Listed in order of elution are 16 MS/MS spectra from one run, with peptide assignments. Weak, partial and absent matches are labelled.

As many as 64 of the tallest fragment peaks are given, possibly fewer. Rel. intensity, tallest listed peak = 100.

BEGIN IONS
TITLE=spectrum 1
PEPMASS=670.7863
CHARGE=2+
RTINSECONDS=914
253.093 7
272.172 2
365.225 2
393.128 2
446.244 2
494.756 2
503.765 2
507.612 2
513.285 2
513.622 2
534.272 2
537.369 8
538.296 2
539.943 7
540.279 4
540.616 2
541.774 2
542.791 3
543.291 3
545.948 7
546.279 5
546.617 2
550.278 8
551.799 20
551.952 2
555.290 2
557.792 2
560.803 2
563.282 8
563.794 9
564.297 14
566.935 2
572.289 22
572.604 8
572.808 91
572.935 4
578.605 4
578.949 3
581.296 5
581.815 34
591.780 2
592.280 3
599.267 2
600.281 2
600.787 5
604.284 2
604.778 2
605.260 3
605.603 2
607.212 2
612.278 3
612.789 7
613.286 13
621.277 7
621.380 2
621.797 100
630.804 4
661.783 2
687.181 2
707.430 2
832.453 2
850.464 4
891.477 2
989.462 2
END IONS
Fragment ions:
y2+ +PR	272.172
y7+	850.464
y7-H2O+	832.453
y9-H3PO4++	538.296
b3-H3PO4+	393.128
prec-H3PO4++	621.797
prec-H2O++	661.783
First choice: S(+79.97)RS(+79.97)PSHTRPR, probability 0.85

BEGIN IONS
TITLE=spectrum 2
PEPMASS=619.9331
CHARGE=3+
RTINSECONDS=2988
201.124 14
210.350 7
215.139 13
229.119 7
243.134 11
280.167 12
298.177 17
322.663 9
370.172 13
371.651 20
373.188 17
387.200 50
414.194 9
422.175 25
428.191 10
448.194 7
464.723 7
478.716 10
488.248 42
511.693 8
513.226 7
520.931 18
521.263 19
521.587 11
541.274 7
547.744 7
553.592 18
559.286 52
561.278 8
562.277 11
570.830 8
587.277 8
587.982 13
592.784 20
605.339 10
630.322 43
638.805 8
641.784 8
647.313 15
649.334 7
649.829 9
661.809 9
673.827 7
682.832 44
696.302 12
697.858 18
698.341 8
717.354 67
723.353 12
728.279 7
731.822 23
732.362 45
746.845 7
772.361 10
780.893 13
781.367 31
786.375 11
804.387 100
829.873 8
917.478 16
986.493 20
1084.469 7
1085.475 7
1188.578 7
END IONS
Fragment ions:
y3+ +PDR	387.200
y4+ +T	488.248
y5+ +A	559.286
y6+ +A	630.322
y7+ +S	717.354
y8+ +S	804.387
y9+ +I	917.478
y10+ +S(+79.97)	1084.469
b3+ +TPV	298.177
y3-NH3+	370.172
y5-H2O+	541.274
y8-H2O+	786.375
y10-H3PO4+	986.493
y11-H3PO4++	562.277
y13-H3PO4++	696.302
y14-H3PO4++	731.822
b3-H2O+	280.167
b8-H3PO4++	422.175
b9-H3PO4++	478.716
prec-H3PO4+++	587.277
int(IS)	201.124
y10+ iso1	1085.475
First choice: TPVAS(+79.97)THS(+79.97)ISSAATPDR, probability 0.70; else TPVAST(+79.97)HS(+79.97)ISSAATPDR, probability 0.25
The doubt is over which residue is modified.

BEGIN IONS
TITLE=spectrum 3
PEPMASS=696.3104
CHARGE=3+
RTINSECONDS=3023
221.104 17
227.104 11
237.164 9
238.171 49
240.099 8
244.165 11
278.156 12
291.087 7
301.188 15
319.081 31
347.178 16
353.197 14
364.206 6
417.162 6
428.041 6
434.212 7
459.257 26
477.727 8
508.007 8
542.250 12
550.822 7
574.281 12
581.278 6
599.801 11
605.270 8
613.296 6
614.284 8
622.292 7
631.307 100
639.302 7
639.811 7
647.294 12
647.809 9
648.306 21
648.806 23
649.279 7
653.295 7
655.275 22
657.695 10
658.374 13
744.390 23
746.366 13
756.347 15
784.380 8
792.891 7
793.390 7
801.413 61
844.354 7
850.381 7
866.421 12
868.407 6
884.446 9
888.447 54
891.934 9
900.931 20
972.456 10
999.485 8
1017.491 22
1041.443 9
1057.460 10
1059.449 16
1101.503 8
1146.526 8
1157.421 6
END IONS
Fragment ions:
y2+ +PK	244.165
y3+ +G	301.188
y5+ +GT	459.257
y6+ +D	574.281
y7+ +G	631.307
y8+ +L	744.390
y9+ +G	801.413
y10+ +S	888.447
y11+ +E	1017.491
y12+ +E	1146.526
y13++ +P	622.292
y16++ +RQG	792.891
y17++ +F	866.421
y7-H2O+	613.296
y7-NH3+	614.284
y9-NH3+	784.380
y11-H2O+	999.485
y18-H3PO4++	900.931
b7-H3PO4+	746.366
b9-H3PO4+	972.456
b10-H3PO4+	1101.503
int(PE)	227.104
y16++ iso1	793.390
First choice: STS(+79.97)FRQGPEESGLGDGTGPK, probability 0.80; else S(+79.97)TSFRQGPEESGLGDGTGPK, probability 0.15
The doubt is over which residue is modified.

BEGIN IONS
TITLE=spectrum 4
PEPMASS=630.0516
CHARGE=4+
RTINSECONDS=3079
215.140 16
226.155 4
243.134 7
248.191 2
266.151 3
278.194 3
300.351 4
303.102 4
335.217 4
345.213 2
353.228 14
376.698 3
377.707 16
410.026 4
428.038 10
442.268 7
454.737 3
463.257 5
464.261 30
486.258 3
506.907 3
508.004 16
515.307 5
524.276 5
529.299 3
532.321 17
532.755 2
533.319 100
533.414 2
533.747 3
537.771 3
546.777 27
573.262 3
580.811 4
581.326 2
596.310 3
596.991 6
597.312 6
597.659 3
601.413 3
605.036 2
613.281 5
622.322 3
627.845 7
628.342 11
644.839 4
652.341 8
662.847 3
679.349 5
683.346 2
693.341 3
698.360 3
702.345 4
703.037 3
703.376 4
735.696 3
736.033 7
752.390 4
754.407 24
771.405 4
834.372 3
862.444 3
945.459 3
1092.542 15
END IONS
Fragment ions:
y3+ +PTK	345.213
y4+ +P	442.268
y5+ +S	529.299
y7+ +NQ	771.405
y8++ +H	454.737
y10+ +PS	1092.542
y10++	546.777
y11++ +V	596.310
y12++ +P	644.839
b2+ +TL	215.140
y10-H2O++	537.771
y13-H3PO4++	679.349
b6-NH3+	581.326
First choice: TLTGPKS(+79.97)PTVS(+79.97)PVPSHNQSPPTK, probability 0.70; else TLT(+79.97)GPKSPTVS(+79.97)PVPSHNQSPPTK, probability 0.10; else TLTGPKSPT(+79.97)VS(+79.97)PVPSHNQSPPTK, probability 0.05
The doubt is over which residue is modified.

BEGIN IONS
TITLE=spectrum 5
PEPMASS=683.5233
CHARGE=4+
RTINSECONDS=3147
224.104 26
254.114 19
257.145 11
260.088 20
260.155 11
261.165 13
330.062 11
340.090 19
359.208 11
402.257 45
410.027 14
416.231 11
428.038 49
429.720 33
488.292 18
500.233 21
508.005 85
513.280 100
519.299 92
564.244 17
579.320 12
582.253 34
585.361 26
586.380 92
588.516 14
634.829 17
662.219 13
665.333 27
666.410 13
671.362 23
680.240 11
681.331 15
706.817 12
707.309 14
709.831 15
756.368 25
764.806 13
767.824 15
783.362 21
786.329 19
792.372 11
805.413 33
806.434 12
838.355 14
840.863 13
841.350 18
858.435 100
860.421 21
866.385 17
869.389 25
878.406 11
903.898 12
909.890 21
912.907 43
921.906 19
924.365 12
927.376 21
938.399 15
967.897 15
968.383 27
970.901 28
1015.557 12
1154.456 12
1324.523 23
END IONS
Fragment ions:
y3+ +PSR	359.208
y4+ +G	416.231
y5+ +P	513.280
y5++	257.145
y13++	707.309
y14++ +D	764.806
y15++ +F	838.355
y17++ +GD	924.365
y18++ +S	967.897
b3+ +ATS(+79.97)	340.090
b7-H2O+	680.240
First choice: ATS(+79.97)PSSSVSGDFDDGHHS(+79.97)VSTPGPSR, probability 0.25; else ATS(+79.97)PSSSVSGDFDDGHHSVS(+79.97)TPGPSR, probability 0.20; else ATS(+79.97)PSSSVSGDFDDGHHSVST(+79.97)PGPSR, probability 0.10; else ATSPS(+79.97)SSVSGDFDDGHHS(+79.97)VSTPGPSR, probability 0.05
The doubt is over which residue is modified.

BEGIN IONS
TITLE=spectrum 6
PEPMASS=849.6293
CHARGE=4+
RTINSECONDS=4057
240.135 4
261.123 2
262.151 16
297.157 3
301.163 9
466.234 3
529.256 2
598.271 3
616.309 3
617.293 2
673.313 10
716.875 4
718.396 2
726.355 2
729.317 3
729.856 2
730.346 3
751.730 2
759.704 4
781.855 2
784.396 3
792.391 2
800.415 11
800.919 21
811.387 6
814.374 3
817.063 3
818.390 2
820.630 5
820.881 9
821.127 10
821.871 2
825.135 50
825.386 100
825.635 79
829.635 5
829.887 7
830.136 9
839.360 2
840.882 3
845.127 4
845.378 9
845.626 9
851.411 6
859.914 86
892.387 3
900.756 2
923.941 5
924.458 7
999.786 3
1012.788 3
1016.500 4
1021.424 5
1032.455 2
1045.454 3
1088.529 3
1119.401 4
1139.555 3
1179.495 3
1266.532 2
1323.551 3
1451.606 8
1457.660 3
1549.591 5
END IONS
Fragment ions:
y2+ +SR	262.151
y5+ +PEE	617.293
y8++ +ASR	466.234
y12++	673.313
y13++ +L	729.856
y14++ +Y	811.387
y15++ +P	859.914
y16+++ +K	616.309
y18++ +GQ	1016.500
y20++ +GS	1088.529
y21+++ +T	759.704
y24+++ +MYE	900.756
y27+++ +PMS(+79.97)	1032.455
b3+ +GSR	301.163
b5+ +PM	529.256
b9+	1119.401
b14+	1549.591
b28+++	1045.454
b7-H3PO4+	729.317
b8-H3PO4+	892.387
b9-H3PO4+	1021.424
b11-H3PO4+	1179.495
b12-H3PO4+	1266.532
b13-H3PO4+	1323.551
b14-H3PO4+	1451.606
prec-H3PO4++++	825.135
prec-H2O++++	845.127
prec-NH3++++	845.378
int(PY)	261.123
prec-H3PO4++++ iso1	825.386
prec-H3PO4++++ iso2	825.635
prec-NH3++++ iso1	845.626
First choice: GSRPMS(+79.97)MYETGSGQKPYLPMGEASRPEESR, probability 0.98

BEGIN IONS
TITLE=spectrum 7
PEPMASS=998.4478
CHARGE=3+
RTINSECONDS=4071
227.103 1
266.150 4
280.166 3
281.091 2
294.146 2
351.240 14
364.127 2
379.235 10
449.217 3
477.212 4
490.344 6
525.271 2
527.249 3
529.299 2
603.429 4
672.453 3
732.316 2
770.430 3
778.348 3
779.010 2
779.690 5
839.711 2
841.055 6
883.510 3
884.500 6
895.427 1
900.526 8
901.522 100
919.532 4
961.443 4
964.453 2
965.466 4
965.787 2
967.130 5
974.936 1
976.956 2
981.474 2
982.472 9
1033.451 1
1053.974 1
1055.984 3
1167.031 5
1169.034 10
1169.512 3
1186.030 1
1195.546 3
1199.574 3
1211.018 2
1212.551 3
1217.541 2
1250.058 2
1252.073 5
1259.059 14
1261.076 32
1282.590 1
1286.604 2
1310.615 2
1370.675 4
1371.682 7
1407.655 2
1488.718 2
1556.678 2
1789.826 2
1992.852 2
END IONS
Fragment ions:
y5+	525.271
y9+	961.443
y11+ +PH	1195.546
y12+ +S	1282.590
y18++	974.936
y20++ +SA	1053.974
y22++ +PE	1167.031
y24++ +PS	1259.059
b2+ +IS(+79.97)	281.091
b4+ +PV	477.212
y24-H2O++	1250.058
b3-H3PO4+	280.166
b4-H3PO4+	379.235
b23-H3PO4++	1186.030
a4+	449.217
prec-H3PO4+++	965.787
First choice: IS(+79.97)PVPSPESAYTAETTSPHPSHDGSSFK, probability 0.90

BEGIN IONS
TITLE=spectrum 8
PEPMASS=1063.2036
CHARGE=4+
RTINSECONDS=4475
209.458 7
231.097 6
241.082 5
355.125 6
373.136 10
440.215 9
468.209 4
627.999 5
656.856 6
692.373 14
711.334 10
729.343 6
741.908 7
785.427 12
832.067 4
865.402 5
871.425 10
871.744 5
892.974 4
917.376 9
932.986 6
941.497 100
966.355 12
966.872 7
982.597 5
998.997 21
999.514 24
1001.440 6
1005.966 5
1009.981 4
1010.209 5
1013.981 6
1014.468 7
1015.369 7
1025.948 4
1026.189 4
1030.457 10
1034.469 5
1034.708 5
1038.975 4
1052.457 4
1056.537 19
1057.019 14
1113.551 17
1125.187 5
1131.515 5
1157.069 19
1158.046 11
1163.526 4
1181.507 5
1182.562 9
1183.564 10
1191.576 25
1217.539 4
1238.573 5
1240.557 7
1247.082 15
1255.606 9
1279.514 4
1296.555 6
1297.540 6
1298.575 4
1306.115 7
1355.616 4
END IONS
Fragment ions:
y8+	982.597
y11++ +SQD	656.856
y12++ +A	692.373
y13++ +V	741.908
y14++ +S	785.427
y16++ +SQ	892.974
y17++ +P	941.497
y17+++	627.999
y18++ +D	998.997
y19++ +D	1056.537
y20++ +N	1113.551
y21++ +S	1157.069
y22++ +S(+79.97)	1240.557
b3+ +EEN	373.136
b6+ +IKD	729.343
y17-NH3++	932.986
y22-H3PO4++	1191.576
y23-H3PO4++	1255.606
y24-H3PO4++	1306.115
b2-H2O+	241.082
b3-H2O+	355.125
b4-H2O+	468.209
b6-H2O+	711.334
b8-NH3+	966.355
b11-H2O+	1279.514
a2+	231.097
First choice: EENIKDS(+79.97)SGQEDETQS(+79.97)SNDDPSQSVASQDAQEIIRPR, probability 0.30; else EENIKDSS(+79.97)GQEDETQS(+79.97)SNDDPSQSVASQDAQEIIRPR, probability 0.30; else EENIKDSSGQEDET(+79.97)QS(+79.97)SNDDPSQSVASQDAQEIIRPR, probability 0.10; else EENIKDS(+79.97)SGQEDETQSS(+79.97)NDDPSQSVASQDAQEIIRPR, probability 0.05
The doubt is over which residue is modified.

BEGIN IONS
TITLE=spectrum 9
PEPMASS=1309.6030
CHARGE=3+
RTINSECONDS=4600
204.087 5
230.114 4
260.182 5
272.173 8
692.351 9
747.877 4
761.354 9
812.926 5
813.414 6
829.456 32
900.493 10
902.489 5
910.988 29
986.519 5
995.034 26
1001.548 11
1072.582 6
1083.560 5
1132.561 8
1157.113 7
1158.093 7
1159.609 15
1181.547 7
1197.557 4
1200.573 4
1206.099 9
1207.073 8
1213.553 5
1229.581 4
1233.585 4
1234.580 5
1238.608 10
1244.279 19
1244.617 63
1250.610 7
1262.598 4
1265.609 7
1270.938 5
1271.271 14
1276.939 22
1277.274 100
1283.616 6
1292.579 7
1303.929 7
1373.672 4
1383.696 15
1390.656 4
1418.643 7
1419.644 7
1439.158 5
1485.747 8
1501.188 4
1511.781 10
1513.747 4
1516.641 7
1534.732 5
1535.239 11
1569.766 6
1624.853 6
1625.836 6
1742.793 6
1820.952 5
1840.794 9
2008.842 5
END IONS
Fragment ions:
y8+	829.456
y9+ +A	900.493
y10+ +T	1001.548
y11+ +A	1072.582
y12+ +S	1159.609
y14+ +HS	1383.696
y14++	692.351
y15+ +Q	1511.781
y16+ +I	1624.853
y16++	812.926
y18+ +PV	1820.952
y18++	910.988
y20++ +PA	995.034
y24++	1206.099
y30++	1534.732
b2+ +TQ	230.114
b13+	1516.641
y15-NH3++	747.877
y18-NH3++	902.489
y20-NH3++	986.519
y24-H3PO4++	1157.113
y24-NH3++	1197.557
y30-H3PO4++	1485.747
b7-H3PO4+	761.354
b13-H3PO4+	1418.643
b17-H3PO4+	1840.794
b19-H3PO4+	2008.842
prec-H3PO4+++	1276.939
prec-NH3+++	1303.929
b13-H3PO4+ iso1	1419.644
y30++ iso1	1535.239
First choice: TQGYLES(+79.97)PKESSEPTGS(+79.97)PAPVIQHSSATAPSNGLSVR, probability 0.75; else TQGYLES(+79.97)PKESSEPT(+79.97)GSPAPVIQHSSATAPSNGLSVR, probability 0.05
The doubt is over which residue is modified.

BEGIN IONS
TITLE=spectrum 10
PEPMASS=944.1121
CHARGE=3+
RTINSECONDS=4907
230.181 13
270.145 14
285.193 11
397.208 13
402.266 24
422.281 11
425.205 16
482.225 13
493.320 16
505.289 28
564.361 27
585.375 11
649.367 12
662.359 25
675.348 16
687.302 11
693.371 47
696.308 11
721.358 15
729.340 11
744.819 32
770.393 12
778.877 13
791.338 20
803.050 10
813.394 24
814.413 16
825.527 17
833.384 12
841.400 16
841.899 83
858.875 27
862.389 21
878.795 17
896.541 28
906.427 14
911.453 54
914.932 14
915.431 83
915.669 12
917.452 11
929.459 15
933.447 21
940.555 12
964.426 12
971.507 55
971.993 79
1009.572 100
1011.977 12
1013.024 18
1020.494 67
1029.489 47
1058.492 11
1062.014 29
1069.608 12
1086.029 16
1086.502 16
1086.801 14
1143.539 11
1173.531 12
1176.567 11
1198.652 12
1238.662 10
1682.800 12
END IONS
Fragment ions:
y5+	585.375
y9+	1009.572
y9++	505.289
y10+ +S(+79.97)	1176.567
y13++ +GSH	729.340
y14++ +V	778.877
y19++	1020.494
b4+	425.205
b5+ +G	482.225
b7+ +KT(+79.97)	791.338
b11+	1173.531
y17-NH3++	914.932
y19-H3PO4++	971.507
y19-NH3++	1011.977
y20-H3PO4++	1062.014
b17-H3PO4++	862.389
a4+	397.208
prec-H3PO4+++	911.453
int(VGK)	285.193
First choice: (-17.03)-QDVVGKT(+79.97)PPSTTVGSHS(+79.97)PPETPVLTR, probability 0.85

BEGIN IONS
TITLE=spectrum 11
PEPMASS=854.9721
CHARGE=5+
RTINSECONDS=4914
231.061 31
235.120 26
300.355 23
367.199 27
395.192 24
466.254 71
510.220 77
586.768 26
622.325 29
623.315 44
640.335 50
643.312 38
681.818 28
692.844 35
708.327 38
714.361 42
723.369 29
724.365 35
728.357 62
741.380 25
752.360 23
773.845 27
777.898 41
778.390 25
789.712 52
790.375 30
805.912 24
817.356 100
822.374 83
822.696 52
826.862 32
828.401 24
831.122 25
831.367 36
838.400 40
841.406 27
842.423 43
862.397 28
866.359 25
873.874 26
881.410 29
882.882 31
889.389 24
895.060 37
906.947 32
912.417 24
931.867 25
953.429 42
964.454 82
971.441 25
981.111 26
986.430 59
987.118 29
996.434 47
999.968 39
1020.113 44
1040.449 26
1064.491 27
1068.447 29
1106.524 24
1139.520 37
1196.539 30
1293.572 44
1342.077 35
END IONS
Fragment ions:
y4+	466.254
y7+ +SC(+57.02)K	841.406
y11++	681.818
y14++ +SS(+79.97)D	866.359
y15++ +M	931.867
y22++	1293.572
y23++ +P	1342.077
y23+++	895.060
b6+	640.335
b7+ +T	741.380
b9+ +DD	971.441
y13-H3PO4++	773.845
y14-H3PO4++	817.356
y15-H3PO4++	882.882
y18-H3PO4++	1040.449
b4-NH3+	395.192
b5-NH3+	510.220
b6-H2O+	622.325
b6-NH3+	623.315
b7-H2O+	723.369
b7-NH3+	724.365
b8-H2O+	838.400
b9-H2O+	953.429
b10-H2O+	1068.447
b22-H2O++	1139.520
b23-NH3++	1196.539
First choice: QPSVDLTDDDQTSSVPHSAISDIMSS(+79.97)DQETYSC(+57.02)KPHGR, probability 0.75; else QPSVDLTDDDQTSSVPHSAISDIMS(+79.97)SDQETYSC(+57.02)KPHGR, probability 0.10
The doubt is over which residue is modified.

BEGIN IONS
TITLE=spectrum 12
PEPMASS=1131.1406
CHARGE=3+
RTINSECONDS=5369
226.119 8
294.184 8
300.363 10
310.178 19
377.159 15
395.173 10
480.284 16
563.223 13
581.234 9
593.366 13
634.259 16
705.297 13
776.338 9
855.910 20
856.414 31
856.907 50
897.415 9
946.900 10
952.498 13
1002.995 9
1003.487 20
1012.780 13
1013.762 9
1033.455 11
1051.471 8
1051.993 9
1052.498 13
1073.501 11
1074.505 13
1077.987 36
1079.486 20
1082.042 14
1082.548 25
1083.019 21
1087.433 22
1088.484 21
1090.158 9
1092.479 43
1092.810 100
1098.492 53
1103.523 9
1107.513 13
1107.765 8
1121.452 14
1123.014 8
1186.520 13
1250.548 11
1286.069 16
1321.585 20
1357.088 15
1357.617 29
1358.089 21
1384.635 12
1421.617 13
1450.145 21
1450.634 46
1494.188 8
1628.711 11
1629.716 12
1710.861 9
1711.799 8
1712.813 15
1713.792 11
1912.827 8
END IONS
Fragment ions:
y2+ +YK	310.178
y4+ +GL	480.284
y5+ +L	593.366
y8+ +ETE	952.498
y11+ +MWD	1384.635
y13+ +ED	1628.711
y18++	1077.987
y21++ +ETD	1250.548
y22++ +A	1286.069
y23++ +A	1321.585
y24++ +A	1357.088
y25++ +E	1421.617
y26++ +G	1450.145
y27+++ +H	1012.780
b4-H3PO4+	395.173
b6-H3PO4+	581.234
prec-H3PO4+++	1098.492
y13+ iso1	1629.716
First choice: S(+79.97)STHGEAAAETDSRPADEDMWDETELGLYK, probability 0.75; else SS(+79.97)THGEAAAETDSRPADEDMWDETELGLYK, probability 0.10
The doubt is over which residue is modified.

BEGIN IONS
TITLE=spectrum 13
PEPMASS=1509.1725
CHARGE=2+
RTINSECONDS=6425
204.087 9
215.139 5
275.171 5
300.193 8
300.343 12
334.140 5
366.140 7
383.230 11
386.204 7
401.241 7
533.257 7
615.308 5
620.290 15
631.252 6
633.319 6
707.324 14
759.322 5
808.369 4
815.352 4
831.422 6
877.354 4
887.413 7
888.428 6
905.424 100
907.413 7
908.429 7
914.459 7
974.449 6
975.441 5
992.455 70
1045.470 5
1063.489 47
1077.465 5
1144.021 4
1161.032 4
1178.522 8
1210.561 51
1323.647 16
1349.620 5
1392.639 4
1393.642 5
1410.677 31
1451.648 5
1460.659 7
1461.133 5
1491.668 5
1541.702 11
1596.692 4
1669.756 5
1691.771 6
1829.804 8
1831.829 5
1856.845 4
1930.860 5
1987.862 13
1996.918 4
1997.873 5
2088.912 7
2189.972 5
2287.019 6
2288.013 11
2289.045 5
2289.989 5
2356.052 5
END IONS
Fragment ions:
y2+ +QK	275.171
y4+ +EE	533.257
y5+ +S	620.290
y6+ +S	707.324
y7+ +T	808.369
y8+ +P	905.424
y9+ +S	992.455
y10+ +A	1063.489
y11+ +F	1210.561
y12+ +L	1323.647
y13+ +S	1410.677
y14+ +M	1541.702
y15+ +Q	1669.756
y16+ +C(+57.02)	1829.804
y17+ +T	1930.860
y18+ +G	1987.862
y19+ +T	2088.912
y20+ +T	2189.972
y21+ +P	2287.019
y21++	1144.021
b3+ +SVI	300.193
b4+ +T	401.241
y3-H2O+	386.204
y8-H2O+	887.413
y9-H2O+	974.449
y9-NH3+	975.441
y10-H2O+	1045.470
y13-NH3+	1393.642
y22-H3PO4+	2356.052
y22-H3PO4++	1178.522
b4-H2O+	383.230
b6-H3PO4+	633.319
b8-H3PO4+	831.422
b15-H3PO4+	1596.692
b17-H3PO4+	1856.845
int(IT)	215.139
y21+ iso1	2288.013
First choice: SVITYS(+79.97)PTTGTC(+57.02)QMSLFASPTSSEEQK, probability 0.99

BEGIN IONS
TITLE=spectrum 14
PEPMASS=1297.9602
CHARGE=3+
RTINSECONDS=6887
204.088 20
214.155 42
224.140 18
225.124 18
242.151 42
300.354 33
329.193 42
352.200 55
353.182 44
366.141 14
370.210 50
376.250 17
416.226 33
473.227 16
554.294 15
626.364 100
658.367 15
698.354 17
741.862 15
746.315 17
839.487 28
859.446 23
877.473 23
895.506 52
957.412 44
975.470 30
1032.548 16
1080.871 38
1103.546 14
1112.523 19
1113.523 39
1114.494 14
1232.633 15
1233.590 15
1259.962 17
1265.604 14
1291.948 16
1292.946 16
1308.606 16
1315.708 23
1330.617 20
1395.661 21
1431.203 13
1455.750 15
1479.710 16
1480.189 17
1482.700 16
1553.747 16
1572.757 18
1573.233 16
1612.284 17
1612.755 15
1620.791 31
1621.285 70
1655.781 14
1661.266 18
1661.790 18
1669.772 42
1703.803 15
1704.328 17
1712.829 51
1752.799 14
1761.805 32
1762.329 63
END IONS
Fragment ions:
y3+ +PGR	329.193
y4+ +S	416.226
y6+ +PI	626.364
y9+ +PAT	895.506
y10+ +H	1032.548
y13+ +PSV	1315.708
y13++	658.367
y14+ +S(+79.97)	1482.700
y14++	741.862
y15+ +A	1553.747
y27++	1479.710
y28++ +W	1572.757
y29++ +P	1621.285
y30++ +P	1669.772
y32++ +PS	1761.805
b2+ +QI	242.151
b3+ +Q	370.210
b5+ +PS	554.294
y9-H2O+	877.473
y15-H3PO4+	1455.750
y29-NH3++	1612.755
y30-H3PO4++	1620.791
y30-NH3++	1661.266
y32-H3PO4++	1712.829
y32-H2O++	1752.799
b2-H2O+	224.140
b2-NH3+	225.124
b3-H2O+	352.200
b3-NH3+	353.182
a2+	214.155
prec-H2O+++	1291.948
int(PPWSYD)	746.315
First choice: QIQPSPPWSYDQSYQYLGSIAS(+79.97)PSVHPATPISPGR, probability 0.80; else QIQPSPPWSYDQSYQYLGSIASPS(+79.97)VHPATPISPGR, probability 0.10
The doubt is over which residue is modified.

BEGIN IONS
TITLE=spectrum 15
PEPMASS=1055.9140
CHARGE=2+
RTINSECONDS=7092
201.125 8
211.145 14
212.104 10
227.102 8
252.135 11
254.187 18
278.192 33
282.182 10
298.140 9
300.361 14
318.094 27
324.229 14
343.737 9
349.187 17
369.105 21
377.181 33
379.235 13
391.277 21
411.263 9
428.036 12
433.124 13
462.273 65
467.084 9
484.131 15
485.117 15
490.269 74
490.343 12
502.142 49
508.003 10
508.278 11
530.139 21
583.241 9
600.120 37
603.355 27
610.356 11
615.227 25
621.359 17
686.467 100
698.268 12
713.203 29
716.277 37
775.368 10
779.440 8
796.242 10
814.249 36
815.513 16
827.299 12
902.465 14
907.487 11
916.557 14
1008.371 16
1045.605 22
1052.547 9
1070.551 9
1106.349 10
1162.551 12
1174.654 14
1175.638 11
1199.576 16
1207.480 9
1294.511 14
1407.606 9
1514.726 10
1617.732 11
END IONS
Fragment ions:
b2+ +EP	227.102
b3+ +A	298.140
b5+ +PL	508.278
b6+ +L	621.359
b9+ +SAQ	907.487
b10+ +Y	1070.551
y3-H3PO4+	318.094
y4-H3PO4+	433.124
y5-H3PO4+	600.120
y6-H3PO4+	713.203
y7-H3PO4+	814.249
y9-H3PO4+	1106.349
b4-H2O+	377.181
b5-H2O+	490.269
b6-H2O+	603.355
b10-H2O+	1052.547
int(APL)	282.182
int(PLL)	324.229
int(PAPL)	379.235
int(PLLS)	411.263
int(PLLSAQ)	610.356
First choice: EPAPLLSAQYETLS(+79.97)DS(+79.97)DD, probability 0.90; else EPAPLLSAQYET(+79.97)LSDS(+79.97)DD, probability 0.05
The doubt is over which residue is modified.

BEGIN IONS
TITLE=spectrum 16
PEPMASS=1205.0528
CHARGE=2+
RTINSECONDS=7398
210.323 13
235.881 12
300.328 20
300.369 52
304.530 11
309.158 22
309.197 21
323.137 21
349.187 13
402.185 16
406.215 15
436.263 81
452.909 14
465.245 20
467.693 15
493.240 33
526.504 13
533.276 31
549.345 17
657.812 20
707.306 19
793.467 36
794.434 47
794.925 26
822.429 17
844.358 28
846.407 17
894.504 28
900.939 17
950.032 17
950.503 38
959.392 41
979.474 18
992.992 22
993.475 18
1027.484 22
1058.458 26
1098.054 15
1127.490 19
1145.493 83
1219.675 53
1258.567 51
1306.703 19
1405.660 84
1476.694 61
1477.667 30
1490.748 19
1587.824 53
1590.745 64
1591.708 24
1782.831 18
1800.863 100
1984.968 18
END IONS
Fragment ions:
y8+	707.306
y9+ +H	844.358
y10+ +D	959.392
y11+ +V	1058.458
y12+ +S	1145.493
y13+ +L	1258.567
y14+ +F	1405.660
y15+ +A	1476.694
y16+ +N	1590.745
y18+ +PI	1800.863
y18++	900.939
y20+ +PS	1984.968
y20++	992.992
y12-H2O+	1127.490
y18-H2O+	1782.831
y21-H3PO4++	1027.484
int(VDHL)	465.245
First choice: GISS(+79.97)PSPINAFLSVDHLGGGGESM, probability 0.80; else GIS(+79.97)SPSPINAFLSVDHLGGGGESM, probability 0.10; else GISSPS(+79.97)PINAFLSVDHLGGGGESM, probability 0.05
The doubt is over which residue is modified.

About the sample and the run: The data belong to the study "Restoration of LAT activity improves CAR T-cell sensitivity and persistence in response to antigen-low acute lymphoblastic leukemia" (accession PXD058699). Species sampled: Homo sapiens. The sample: strain: Jurkat (CD22BBz CAR clone) co-incubated with NALM6; material: cells; time: 15 min co-incubation; extract: phosphopeptides (TiO2 and Fe-NTA enrichment); fraction: high pH fraction 11. The proteins had been digested by trypsin. Instrument: Q Exactive HF-X (fragmentation by HCD).